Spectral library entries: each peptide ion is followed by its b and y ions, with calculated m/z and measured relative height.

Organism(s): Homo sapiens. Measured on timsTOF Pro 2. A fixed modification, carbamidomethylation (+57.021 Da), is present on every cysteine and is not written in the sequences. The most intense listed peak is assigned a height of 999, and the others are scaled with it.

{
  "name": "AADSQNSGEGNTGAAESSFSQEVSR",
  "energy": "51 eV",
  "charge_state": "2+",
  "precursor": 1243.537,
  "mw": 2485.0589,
  "MZ": [361.2194,490.2620,587.2420,674.2740,705.3526,731.2955,852.4210,860.3381,917.3596,939.4531,1026.4851,1031.4025,1155.5277,1189.4716,1226.5648,1260.5087,1297.6019,1354.6233,1547.6205],
  "y": [999,521,723,564,362,643,588,466,282,61,558,313,355,355,202,398,270,325,472],
  "ion": ["y_3","y_4","b_6","b_7","y_6","b_8","y_7","b_9","b_10","y_8","y_9","b_11","y_10","b_13","y_11","b_14","y_12","y_13","b_17"]
}

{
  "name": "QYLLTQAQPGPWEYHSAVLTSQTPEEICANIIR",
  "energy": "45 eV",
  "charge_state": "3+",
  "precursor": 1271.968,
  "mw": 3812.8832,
  "MZ": [405.2133,515.3300,619.3450,746.3978,818.4407,946.4993,985.9734,988.5244,1035.5076,1117.5670,1214.6198,1300.6426,1315.6675,1434.7029,1648.8038],
  "y": [999,643,590,492,696,68,810,598,590,159,734,636,371,719,757],
  "ion": ["b_3","y_4","b_5","y_6","b_7","b_8","b_17^2","y_8","b_18^2","y_9","y_10","b_23^2","y_11","y_25^2","y_29^2"]
}

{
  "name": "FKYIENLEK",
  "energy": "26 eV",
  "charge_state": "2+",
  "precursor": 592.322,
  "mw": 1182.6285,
  "MZ": [276.1554,439.2340,503.2824,552.3181,632.3250,681.3607,745.4091,908.4724,908.4876],
  "y": [548,465,427,491,999,252,703,242,220],
  "ion": ["y_2","b_3","y_4","b_4","y_5","b_5","y_6","y_7","b_7"]
}

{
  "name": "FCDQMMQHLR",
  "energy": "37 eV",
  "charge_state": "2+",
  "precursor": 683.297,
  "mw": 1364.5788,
  "MZ": [551.1918,553.3205,682.2324,684.3610,943.4601,1058.4869,1078.3904],
  "y": [418,93,458,999,187,532,143],
  "ion": ["b_4","y_4","b_5","y_5","y_7","y_8","b_8"]
}

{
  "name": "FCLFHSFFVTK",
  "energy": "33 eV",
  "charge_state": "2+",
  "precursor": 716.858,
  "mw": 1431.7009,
  "MZ": [248.1605,308.1064,347.2289,421.1904,494.2973,568.2588,641.3657,705.3177,728.3978,792.3497,865.4567,939.4182,1012.5251,1086.4866,1125.6091,1185.5551,1285.6398,1286.6027],
  "y": [648,358,379,425,475,489,471,330,999,475,436,315,886,503,574,170,386,453],
  "ion": ["y_2","b_2","y_3","b_3","y_4","b_4","y_5","b_5","y_6","b_6","y_7","b_7","y_8","b_8","y_9","b_9","y_10","b_10"]
}

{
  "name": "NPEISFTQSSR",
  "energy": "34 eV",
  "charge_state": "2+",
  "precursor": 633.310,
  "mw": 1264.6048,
  "MZ": [341.1456,477.2416,578.2892,725.3577,812.3897,925.4738,1151.5691],
  "y": [999,917,654,849,601,864,428],
  "ion": ["b_3","y_4","y_5","y_6","y_7","y_8","y_10"]
}

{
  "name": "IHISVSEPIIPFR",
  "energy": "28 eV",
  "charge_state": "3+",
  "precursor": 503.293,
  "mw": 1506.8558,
  "MZ": [251.1503,322.1874,364.2343,371.7342,419.2401,451.2664,532.3242,550.3348,637.3668,645.4083,742.4610,766.4094,863.4622,976.5462,1089.6302],
  "y": [386,112,169,241,599,277,999,196,215,239,288,301,158,42,118],
  "ion": ["b_2","y_2","b_3","y_6^2","y_3","b_4","y_4","b_5","b_6","y_5","y_6","b_7","b_8","b_9","b_10"]
}